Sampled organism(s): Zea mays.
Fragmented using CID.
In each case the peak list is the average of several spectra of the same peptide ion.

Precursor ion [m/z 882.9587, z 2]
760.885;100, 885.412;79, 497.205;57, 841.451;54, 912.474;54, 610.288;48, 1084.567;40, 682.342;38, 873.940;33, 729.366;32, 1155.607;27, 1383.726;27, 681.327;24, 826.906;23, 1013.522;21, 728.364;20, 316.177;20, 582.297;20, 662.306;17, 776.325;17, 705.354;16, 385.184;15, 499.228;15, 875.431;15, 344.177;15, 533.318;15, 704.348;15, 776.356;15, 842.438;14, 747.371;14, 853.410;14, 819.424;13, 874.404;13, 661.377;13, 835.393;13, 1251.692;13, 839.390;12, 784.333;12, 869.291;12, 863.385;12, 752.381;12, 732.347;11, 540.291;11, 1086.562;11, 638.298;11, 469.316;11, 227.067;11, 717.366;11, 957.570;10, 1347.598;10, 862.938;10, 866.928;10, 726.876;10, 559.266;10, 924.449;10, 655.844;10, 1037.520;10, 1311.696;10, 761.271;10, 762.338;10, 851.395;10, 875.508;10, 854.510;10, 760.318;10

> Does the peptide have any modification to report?
No modification to report.

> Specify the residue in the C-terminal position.
Arginine (R).

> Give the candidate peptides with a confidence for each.
LMHDLAATALGYGLYR (near certain)

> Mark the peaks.
y14^2 760.885
b4 497.205
y7 841.451
y8 912.474
b5 610.288
y10 1084.567
p-H2O^2 873.940
y11 1155.607
y13 1383.726
b6 681.327
y9 1013.522
y6 728.364
a5 582.297
b14-H2O^2 705.354
b8 853.410
p-NH3^2 874.404
b8-H2O 835.393
y12-NH3 1251.692
b7 752.381
b9 924.449
b10 1037.520

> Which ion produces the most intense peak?
The peak at m/z 760.885 is y14^2: the last 14 residues (HDLAATALGYGLYR), charge 2+.

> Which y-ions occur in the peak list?
y6, y7, y8, y9, y10, y11, y13 and y14.